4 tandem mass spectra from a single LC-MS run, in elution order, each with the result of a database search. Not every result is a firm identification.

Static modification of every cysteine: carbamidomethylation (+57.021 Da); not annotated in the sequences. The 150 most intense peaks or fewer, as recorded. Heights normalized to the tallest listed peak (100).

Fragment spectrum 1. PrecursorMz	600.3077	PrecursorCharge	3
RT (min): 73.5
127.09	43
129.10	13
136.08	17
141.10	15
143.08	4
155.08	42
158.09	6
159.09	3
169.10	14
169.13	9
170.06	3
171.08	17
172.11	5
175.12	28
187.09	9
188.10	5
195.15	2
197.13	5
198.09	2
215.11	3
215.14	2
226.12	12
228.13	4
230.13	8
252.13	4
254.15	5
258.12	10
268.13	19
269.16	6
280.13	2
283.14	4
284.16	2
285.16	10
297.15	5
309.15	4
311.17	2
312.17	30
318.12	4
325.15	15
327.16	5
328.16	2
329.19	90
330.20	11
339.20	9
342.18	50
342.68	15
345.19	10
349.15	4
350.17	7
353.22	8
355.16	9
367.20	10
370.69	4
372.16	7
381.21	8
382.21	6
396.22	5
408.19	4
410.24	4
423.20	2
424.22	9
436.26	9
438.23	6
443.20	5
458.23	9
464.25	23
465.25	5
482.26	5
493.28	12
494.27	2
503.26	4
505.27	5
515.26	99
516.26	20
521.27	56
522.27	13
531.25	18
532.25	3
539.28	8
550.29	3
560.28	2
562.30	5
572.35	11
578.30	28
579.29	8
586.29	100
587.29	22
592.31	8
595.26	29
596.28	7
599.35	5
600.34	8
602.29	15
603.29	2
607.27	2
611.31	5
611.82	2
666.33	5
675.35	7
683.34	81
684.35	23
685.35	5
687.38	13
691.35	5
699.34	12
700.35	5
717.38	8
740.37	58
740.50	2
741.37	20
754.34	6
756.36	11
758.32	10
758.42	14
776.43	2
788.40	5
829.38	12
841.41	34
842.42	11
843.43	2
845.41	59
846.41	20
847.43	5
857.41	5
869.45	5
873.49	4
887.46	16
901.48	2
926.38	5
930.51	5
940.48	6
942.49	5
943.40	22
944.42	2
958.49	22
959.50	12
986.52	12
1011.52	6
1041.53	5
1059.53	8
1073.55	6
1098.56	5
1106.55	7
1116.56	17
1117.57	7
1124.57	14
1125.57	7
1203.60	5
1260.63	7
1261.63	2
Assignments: y1 +R = 175.12, y3 +PG = 329.19, y4 +E = 458.23, y5 +G = 515.26, y6 +A = 586.29, y7 +P = 683.34, y7²⁺ = 342.18, y8 +G = 740.37, y8²⁺ = 370.69, y9 +T = 841.41, y11 +GL = 1011.52, y12 +P[Oxidation] = 1124.57, y13²⁺ +P = 611.31, b2 +GP = 155.08, b3 +P[Oxidation] = 268.13, b4 +G = 325.15, b6 +PV = 521.27, b9 +GPP[Oxidation] = 788.40, b10 +G = 845.41, b11 +L = 958.49, b13 +TG = 1116.56, y1-NH3 = 158.09, y2-NH3 = 215.11, y3-NH3 = 312.17, y7-NH3 = 666.33, y12-H2O = 1106.55, y13-H2O = 1203.60, y14-H2O = 1260.63, b6-H2O = 503.26, b7-H2O = 560.28, b11-H2O = 940.48, b12-H2O = 1041.53, b13-H2O = 1098.56, a2 = 127.09, a4 = 297.15, a6 = 493.28, a11 = 930.51, internal-PA-CO = 141.10, internal-P[Oxidation]G-CO = 143.08, internal-PA = 169.10, internal-PV-CO = 169.13, internal-P[Oxidation]G = 171.08, internal-PV = 197.13, internal-LT = 215.14, internal-GPA = 226.12, internal-GPV = 254.15, internal-GPAG = 283.14, internal-P[Oxidation]GL = 284.16, internal-TGPA = 327.16, internal-PAGE = 355.16, internal-P[Oxidation]GPV = 367.20, internal-PP[Oxidation]GL = 381.21, internal-P[Oxidation]GPVG = 424.22, internal-PP[Oxidation]GPV = 464.25, internal-PP[Oxidation]GLT = 482.26, internal-PP[Oxidation]GLTG = 539.28, y3 iso1 = 330.20, y7²⁺ iso1 = 342.68, internal-PP[Oxidation]GPV iso1 = 465.25, y5 iso1 = 516.26, b6 iso1 = 522.27, y6 iso1 = 587.29, y13²⁺ iso1 = 611.82, y7 iso1 = 684.35, y7 iso2 = 685.35, y8 iso1 = 741.37, y9 iso1 = 842.42, b10 iso1 = 846.41, b11 iso1 = 959.50, b13 iso1 = 1117.57, y12 iso1 = 1125.57, y14-H2O iso1 = 1261.63
Rank 1: GPP[Oxidation]GPVGPP[Oxidation]GLTGPAGEPGR
Probability: 65%
Close rivals: GP[Oxidation]PGPVGPP[Oxidation]GLTGPAGEPGR (confidence 5%)
These differ only in where the modification sits.
Measured neutral mass: 1797.901 Da

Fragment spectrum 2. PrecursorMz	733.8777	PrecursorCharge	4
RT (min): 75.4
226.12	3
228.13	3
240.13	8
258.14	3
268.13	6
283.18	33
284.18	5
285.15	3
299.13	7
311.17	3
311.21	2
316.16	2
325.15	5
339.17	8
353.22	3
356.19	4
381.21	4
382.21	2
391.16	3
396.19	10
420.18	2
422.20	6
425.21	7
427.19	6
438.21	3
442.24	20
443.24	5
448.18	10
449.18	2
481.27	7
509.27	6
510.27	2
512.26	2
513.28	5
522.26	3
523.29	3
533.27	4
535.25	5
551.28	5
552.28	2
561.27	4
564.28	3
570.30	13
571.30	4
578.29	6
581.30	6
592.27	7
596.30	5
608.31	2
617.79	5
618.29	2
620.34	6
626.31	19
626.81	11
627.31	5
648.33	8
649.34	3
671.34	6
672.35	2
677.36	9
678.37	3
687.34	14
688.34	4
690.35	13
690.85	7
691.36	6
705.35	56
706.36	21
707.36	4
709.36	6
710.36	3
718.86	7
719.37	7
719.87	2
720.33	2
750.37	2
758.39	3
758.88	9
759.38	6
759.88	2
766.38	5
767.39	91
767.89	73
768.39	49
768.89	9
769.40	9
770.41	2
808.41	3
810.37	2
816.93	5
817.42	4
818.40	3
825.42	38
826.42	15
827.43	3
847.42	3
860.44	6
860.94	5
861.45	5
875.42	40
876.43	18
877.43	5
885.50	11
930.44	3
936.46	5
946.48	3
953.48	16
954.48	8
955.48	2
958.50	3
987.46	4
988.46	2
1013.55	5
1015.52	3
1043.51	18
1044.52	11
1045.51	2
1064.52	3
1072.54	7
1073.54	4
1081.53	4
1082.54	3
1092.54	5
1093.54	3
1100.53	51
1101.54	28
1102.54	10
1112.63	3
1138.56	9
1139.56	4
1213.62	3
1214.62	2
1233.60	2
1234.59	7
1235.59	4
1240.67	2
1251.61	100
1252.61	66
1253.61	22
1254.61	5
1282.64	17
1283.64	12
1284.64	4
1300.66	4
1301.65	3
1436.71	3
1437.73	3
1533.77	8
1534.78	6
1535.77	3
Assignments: y4 = 442.24, y5 +A = 513.28, y6 +G = 570.30, y7 +T = 671.34, y9 +GP = 825.42, y10 +Q = 953.48, y11 +Q = 1081.53, y12 +G = 1138.56, y13 +P[Oxidation] = 1251.61, y13²⁺ = 626.31, y14²⁺ +K = 690.35, y15 +G = 1436.71, y15²⁺ = 718.86, y16 +P = 1533.77, y16²⁺ = 767.39, y17²⁺ +V = 816.93, y18²⁺ +S = 860.44, b3 +GPP[Oxidation] = 268.13, b4 +G = 325.15, b5 +P = 422.20, b6 +P[Oxidation] = 535.25, b7 +G = 592.27, b8 +I = 705.35, b9 +P[Oxidation] = 818.40, b10 +G = 875.42, b12 +PA = 1043.51, b13 +G = 1100.53, b14 +I = 1213.62, b15 +S = 1300.66, y4-NH3 = 425.21, y10-NH3 = 936.46, y12-NH3²⁺ = 561.27, y13-H2O = 1233.60, y13-NH3 = 1234.59, y13-NH3²⁺ = 617.79, y16-H2O²⁺ = 758.39, y16-NH3²⁺ = 758.88, b8-H2O = 687.34, b15-H2O = 1282.64, a3 = 240.13, a7 = 564.28, a8 = 677.36, a10 = 847.42, a12 = 1015.52, a13 = 1072.54, internal-GPA = 226.12, internal-GIS = 258.14, internal-PGK = 283.18, internal-P[Oxidation]GQ = 299.13, internal-P[Oxidation]GPA = 339.17, internal-GKP[Oxidation]G = 356.19, internal-PP[Oxidation]GI = 381.21, internal-P[Oxidation]GPAG = 396.19, internal-P[Oxidation]GQQ = 427.19, internal-P[Oxidation]GPAGI = 509.27, internal-P[Oxidation]GPP[Oxidation]GI = 551.28, internal-PGKP[Oxidation]GQ = 581.30, internal-PGK iso1 = 284.18, y4 iso1 = 443.24, internal-P[Oxidation]GPAGI iso1 = 510.27, internal-P[Oxidation]GPP[Oxidation]GI iso1 = 552.28, y6 iso1 = 571.30, y13-NH3²⁺ iso1 = 618.29, y13²⁺ iso1 = 626.81, y13²⁺ iso2 = 627.31, y7 iso1 = 672.35, a8 iso1 = 678.37, b8-H2O iso1 = 688.34, y14²⁺ iso1 = 690.85, b8 iso1 = 706.36, b8 iso2 = 707.36, y15²⁺ iso1 = 719.37, y15²⁺ iso2 = 719.87, y16-NH3²⁺ iso1 = 759.38, y16-NH3²⁺ iso2 = 759.88, y16²⁺ iso1 = 767.89, y16²⁺ iso2 = 768.39, y16²⁺ iso3 = 768.89, y17²⁺ iso1 = 817.42, y9 iso1 = 826.42, y9 iso2 = 827.43, y18²⁺ iso1 = 860.94, y18²⁺ iso2 = 861.45, b10 iso1 = 876.43, b10 iso2 = 877.43, y10 iso1 = 954.48, b12 iso1 = 1044.52, b12 iso2 = 1045.51, a13 iso1 = 1073.54, y11 iso1 = 1082.54, b13 iso1 = 1101.54, b13 iso2 = 1102.54, y12 iso1 = 1139.56, b14 iso1 = 1214.62, y13-NH3 iso1 = 1235.59, y13 iso1 = 1252.61, y13 iso2 = 1253.61, y13 iso3 = 1254.61, b15-H2O iso1 = 1283.64, b15-H2O iso2 = 1284.64, b15 iso1 = 1301.65, y15 iso1 = 1437.73, y16 iso1 = 1534.78, y16 iso2 = 1535.77
Rank 1: GPP[Oxidation]GPP[Oxidation]GIP[Oxidation]GPAGISVPGKP[Oxidation]GQQGPTGAP[Oxidation]GPR
Probability: 70%
Measured neutral mass: 2931.482 Da

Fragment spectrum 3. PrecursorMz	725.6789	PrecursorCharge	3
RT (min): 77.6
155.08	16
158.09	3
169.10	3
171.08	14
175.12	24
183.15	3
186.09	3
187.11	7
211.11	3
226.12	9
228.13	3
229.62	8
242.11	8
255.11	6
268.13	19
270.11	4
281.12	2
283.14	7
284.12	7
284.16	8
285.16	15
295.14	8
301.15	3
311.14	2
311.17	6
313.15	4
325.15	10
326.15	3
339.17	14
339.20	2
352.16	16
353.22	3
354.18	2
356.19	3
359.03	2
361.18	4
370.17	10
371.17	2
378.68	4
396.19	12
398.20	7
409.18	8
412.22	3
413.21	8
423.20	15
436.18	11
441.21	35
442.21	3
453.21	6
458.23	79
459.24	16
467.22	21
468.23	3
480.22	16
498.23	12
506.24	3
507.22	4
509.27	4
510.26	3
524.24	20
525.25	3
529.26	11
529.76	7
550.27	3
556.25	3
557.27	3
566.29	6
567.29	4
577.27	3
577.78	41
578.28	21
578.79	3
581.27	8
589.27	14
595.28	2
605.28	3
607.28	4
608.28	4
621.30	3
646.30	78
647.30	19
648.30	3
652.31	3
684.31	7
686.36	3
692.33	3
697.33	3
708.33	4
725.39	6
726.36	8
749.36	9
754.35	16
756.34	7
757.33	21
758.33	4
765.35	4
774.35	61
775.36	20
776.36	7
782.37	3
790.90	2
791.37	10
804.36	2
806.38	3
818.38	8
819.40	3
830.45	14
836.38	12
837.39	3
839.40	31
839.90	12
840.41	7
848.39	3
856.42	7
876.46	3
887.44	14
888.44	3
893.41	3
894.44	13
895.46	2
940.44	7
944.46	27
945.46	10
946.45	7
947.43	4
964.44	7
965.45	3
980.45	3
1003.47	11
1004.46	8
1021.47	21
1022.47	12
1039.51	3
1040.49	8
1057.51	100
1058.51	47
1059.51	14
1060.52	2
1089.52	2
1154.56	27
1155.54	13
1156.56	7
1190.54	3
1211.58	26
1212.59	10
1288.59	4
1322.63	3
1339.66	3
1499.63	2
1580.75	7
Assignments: y1 +R = 175.12, y3 +GE = 361.18, y4 +P = 458.23, y4²⁺ = 229.62, y5 +M = 589.27, y5²⁺ = 295.14, y6 +G = 646.30, y7 +Q = 774.35, y8 +L = 887.44, y9 +G = 944.46, y10 +P[Oxidation] = 1057.51, y10²⁺ = 529.26, y11 +P = 1154.56, y11²⁺ = 577.78, y12 +G = 1211.58, y16 = 1580.75, y17²⁺ +P = 839.40, b5 = 370.17, b6 +A = 441.21, b7 +G = 498.23, b8 +P = 595.28, b9 +P[Oxidation] = 708.33, b10 +G = 765.35, b11 +A = 836.38, b12 +Q = 964.44, b13 +G = 1021.47, b16 +PP[Oxidation]G = 1288.59, y1-NH3 = 158.09, y7-H2O = 756.34, y7-NH3 = 757.33, y7-H2O²⁺ = 378.68, y10-H2O = 1039.51, y10-NH3 = 1040.49, y13-NH3 = 1322.63, y14-NH3²⁺ = 697.33, y16-NH3²⁺ = 782.37, b4-H2O = 255.11, b5-H2O = 352.16, b6-H2O = 423.20, b7-H2O = 480.22, b8-H2O = 577.27, b11-H2O = 818.38, b13-H2O = 1003.47, a6 = 413.21, a8 = 567.29, internal-GP = 155.08, internal-PA = 169.10, internal-P[Oxidation]G = 171.08, internal-QG = 186.09, internal-PP[Oxidation] = 211.11, internal-GPA = 226.12, internal-SGP = 242.11, internal-GPP[Oxidation] = 268.13, internal-QGP = 283.14, internal-PGE = 284.12, internal-P[Oxidation]GL = 284.16, internal-ASGP = 313.15, internal-GPP[Oxidation]G = 325.15, internal-AGPP[Oxidation] = 339.17, internal-AQGP = 354.18, internal-GLQG = 356.19, internal-QGPP[Oxidation] = 396.19, internal-P[Oxidation]GLQ = 412.22, internal-PP[Oxidation]GAQ = 467.22, internal-PP[Oxidation]GLQ = 509.27, internal-PP[Oxidation]GLQG = 566.29, b6 iso1 = 442.21, y4 iso1 = 459.24, internal-PP[Oxidation]GAQ iso1 = 468.23, y10²⁺ iso1 = 529.76, y11²⁺ iso1 = 578.28, y11²⁺ iso2 = 578.79, y6 iso1 = 647.30, y6 iso2 = 648.30, y7-NH3 iso1 = 758.33, y7 iso1 = 775.36, y7 iso2 = 776.36, b11 iso1 = 837.39, y17²⁺ iso1 = 839.90, y17²⁺ iso2 = 840.41, y8 iso1 = 888.44, y9 iso1 = 945.46, b12 iso1 = 965.45, b13-H2O iso1 = 1004.46, b13 iso1 = 1022.47, y10 iso1 = 1058.51, y10 iso2 = 1059.51, y10 iso3 = 1060.52, y12 iso1 = 1212.59
Rank 1: GASGPAGPP[Oxidation]GAQGPP[Oxidation]GLQGMPGER
Probability: 70%
Measured neutral mass: 2174.015 Da

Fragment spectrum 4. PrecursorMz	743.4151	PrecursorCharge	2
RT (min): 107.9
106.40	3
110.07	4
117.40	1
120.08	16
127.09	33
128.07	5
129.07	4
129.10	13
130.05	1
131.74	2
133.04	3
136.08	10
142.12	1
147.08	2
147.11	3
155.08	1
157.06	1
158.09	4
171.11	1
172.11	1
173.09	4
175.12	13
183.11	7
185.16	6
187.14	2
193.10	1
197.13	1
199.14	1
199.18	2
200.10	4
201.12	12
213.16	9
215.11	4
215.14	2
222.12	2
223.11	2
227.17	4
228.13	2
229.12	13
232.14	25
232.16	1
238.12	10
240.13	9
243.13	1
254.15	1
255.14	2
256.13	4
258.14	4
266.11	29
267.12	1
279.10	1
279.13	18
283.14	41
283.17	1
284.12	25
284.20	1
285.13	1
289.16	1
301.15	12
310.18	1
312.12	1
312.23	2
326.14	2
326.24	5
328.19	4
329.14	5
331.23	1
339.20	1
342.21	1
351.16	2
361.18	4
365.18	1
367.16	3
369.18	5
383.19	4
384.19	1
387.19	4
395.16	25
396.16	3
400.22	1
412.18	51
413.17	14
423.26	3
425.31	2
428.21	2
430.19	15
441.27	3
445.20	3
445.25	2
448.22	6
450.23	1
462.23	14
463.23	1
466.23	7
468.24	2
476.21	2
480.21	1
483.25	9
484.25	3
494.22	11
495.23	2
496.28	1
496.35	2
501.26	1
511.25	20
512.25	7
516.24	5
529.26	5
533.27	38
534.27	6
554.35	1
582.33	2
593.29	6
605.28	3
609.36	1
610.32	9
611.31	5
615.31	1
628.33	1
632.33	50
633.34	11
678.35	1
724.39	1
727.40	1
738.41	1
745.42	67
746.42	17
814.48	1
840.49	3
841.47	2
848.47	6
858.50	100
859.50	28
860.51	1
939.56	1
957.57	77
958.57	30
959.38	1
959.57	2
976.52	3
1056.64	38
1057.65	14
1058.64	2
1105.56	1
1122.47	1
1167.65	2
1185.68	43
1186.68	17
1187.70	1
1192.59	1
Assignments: y1 +R = 175.12, y2 +G = 232.14, y3 +E = 361.18, y4 +T = 462.23, y5 +A = 533.27, y6 +V = 632.33, y7 +L = 745.42, y8 +L = 858.50, y9 +V = 957.57, y10 +V = 1056.64, y11 +E = 1185.68, b2 +EK[Carbamyl] = 301.15, b3 +E = 430.19, b4 +V = 529.26, b5 +V = 628.33, y1-NH3 = 158.09, y2-NH3 = 215.11, y4-NH3 = 445.20, y5-NH3 = 516.24, y6-NH3 = 615.31, y7-H2O = 727.40, y8-H2O = 840.49, y8-NH3 = 841.47, y9-H2O = 939.56, b2-H2O = 283.14, b2-NH3 = 284.12, b3-H2O = 412.18, b3-NH3 = 413.17, b4-H2O = 511.25, b5-H2O = 610.32, b5-NH3 = 611.31, b6-NH3 = 724.39, a4 = 501.26, internal-AT-H2O = 155.08, internal-VA = 171.11, internal-AT = 173.09, internal-VL-CO = 185.16, internal-VV = 199.14, internal-LL-CO = 199.18, internal-EV-CO = 201.12, internal-VL = 213.16, internal-LL = 227.17, internal-EV = 229.12, internal-LVA = 284.20, internal-EVV-H2O = 310.18, internal-VVL = 312.23, internal-VLL = 326.24, internal-EVV = 328.19, internal-K[Carbamyl]EV = 400.22, internal-VVLL = 425.31, internal-EVVL = 441.27, b2-NH3 iso1 = 285.13, y4 iso1 = 463.23, y5 iso1 = 534.27, y6 iso1 = 633.34, y7 iso1 = 746.42, y8 iso1 = 859.50, y8 iso2 = 860.51, y9 iso1 = 958.57, y9 iso2 = 959.57, y10 iso1 = 1057.65, y10 iso2 = 1058.64, y11 iso1 = 1186.68
Rank 1: EK[Carbamyl]EVVLLVATEGR
Probability: 85%
Modifications: carbamylation on K2
Calculated monoisotopic mass: 1484.8199 Da
Error: -2.8 ppm
Taxon: Homo sapiens
Measured neutral mass: 1484.816 Da
Order taken from the database: E1-K2

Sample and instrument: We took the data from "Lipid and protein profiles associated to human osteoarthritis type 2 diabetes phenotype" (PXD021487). This one is from Homo sapiens. Human articular cartilage from osteoarthritis patients with or without type 2 diabetes was profiled to find protein (and lipid) differences linked to the metabolic osteoarthritis/diabetes phenotype. The proteomic part uses label-free shotgun LC-MS/MS of cartilage digests. Cartilage proteins digested with trypsin; peptides trapped and separated on a PepMap C18 nano column (180 min acetonitrile gradient), Q Exactive positive mode DDA top-10; label-free quantification in Proteome Discoverer 2.2. Experimental condition: material: cartilage tissue; clinical group: osteoarthritis; extract: tryptic peptide digest. The peptides result from digestion with trypsin. The spectra come from Q Exactive, and fragmentation was by HCD.